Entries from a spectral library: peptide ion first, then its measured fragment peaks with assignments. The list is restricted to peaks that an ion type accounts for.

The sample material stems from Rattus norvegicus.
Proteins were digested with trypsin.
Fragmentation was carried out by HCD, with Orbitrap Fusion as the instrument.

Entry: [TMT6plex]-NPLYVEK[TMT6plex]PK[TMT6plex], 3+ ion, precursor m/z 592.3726
    (136.08, 5) (Imm-Y)
    (183.15, 13) (int(PL-CO))
    (211.14, 10) (int(PL))
    (230.17, 100) (cleaved tag)
    (263.14, 2) (int(YV))
    (316.22, 26) (a1)
    (344.21, 67) (b1)
    (374.21, 14) (int(PLY))
    (376.28, 15) (y1)
    (415.80, 15) (y3++)
    (441.27, 8) (b2)
    (455.32, 7) (y2-H2O)
    (473.28, 5) (int(PLYV))
    (473.33, 82) (y2)
    (480.32, 10) (y4++)
    (487.31, 8) (int(EK[TMT6plex]))
    (526.36, 8) (a3)
    (529.85, 14) (y5++)
    (554.35, 21) (b3)
    (586.37, 5) (prec-H2O+++)
    (586.70, 11) (prec-NH3+++)
    (602.32, 4) (int(PLYVE))
    (611.38, 19) (y6++)
    (651.90, 17) (b7++)
    (667.93, 10) (y7++)
    (689.42, 7) (a4)
    (707.45, 3) (y8-H2O++)
    (716.45, 61) (y8++)
    (717.41, 22) (b4)
    (749.44, 5) (int(YVEK[TMT6plex]))
    (816.48, 10) (b5)
    (830.59, 7) (y3)
    (941.62, 2) (y4-H2O)
    (945.52, 15) (b6)
    (959.57, 13) (int(PLYVEK[TMT6plex]))
    (959.63, 8) (y4)
    (1058.70, 11) (y5)
    (1221.76, 12) (y6)
ID confidence: firm